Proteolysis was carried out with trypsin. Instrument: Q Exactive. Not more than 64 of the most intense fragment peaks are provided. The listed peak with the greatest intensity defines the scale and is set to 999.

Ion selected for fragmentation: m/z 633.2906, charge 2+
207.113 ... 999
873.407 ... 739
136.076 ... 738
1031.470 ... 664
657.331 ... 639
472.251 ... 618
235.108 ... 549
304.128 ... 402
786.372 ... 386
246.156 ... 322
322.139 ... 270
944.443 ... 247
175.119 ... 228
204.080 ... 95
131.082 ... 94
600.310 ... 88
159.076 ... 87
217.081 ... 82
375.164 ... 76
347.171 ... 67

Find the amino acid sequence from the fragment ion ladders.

The precursor ion (m/z 633.2906, charge 2+) has a neutral mass of 1264.567 Da.

Take water plus a proton (19.018) as the start and read the y series from the C-terminus:
y1 175.119: +156.101 = R
y2 246.156: +71.037 = A
y4 472.251: +226.095 = tentatively E + P, order unknown
y5 600.310: +128.059 = Q
y6 657.331: +57.021 = G
y7 786.372: +129.041 = E
y8 873.407: +87.035 = S
y9 944.443: +71.036 = A
y10 1031.470: +87.027 = S
From the last y ion to the whole peptide (MH+): 234.10 = tentatively A + Y, or F + S, or H + P, order unknown

From the N-terminus, the b series, with one proton (1.007) as its origin:
b2 235.108: +234.101 = tentatively A + Y, or F + S, or H + P, order unknown
b3 322.139: +87.031 = S

These steps get as far as [234.101 Da]SASEGQ[226.095 Da]AR, leaving the gaps open.

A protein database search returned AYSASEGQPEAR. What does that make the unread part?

AY accounts for the 234.101 gap (calc. 234.100).
PE accounts for the 226.095 gap (calc. 226.095).
Its calculated mass is 1264.568 Da, and the precursor gives 1264.567.

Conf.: 0.99
Interpreted peaks: 131.082 SA-CO internal; 136.076 immonium Y; 159.076 SA internal; 175.119 y1; 207.113 a2; 217.081 SE internal; 235.108 b2; 246.156 y2; 304.128 b3-H2O; 322.139 b3; 375.164 b4-H2O; 472.251 y4; 600.310 y5; 657.331 y6; 786.372 y7; 873.407 y8; 944.443 y9; 1031.470 y10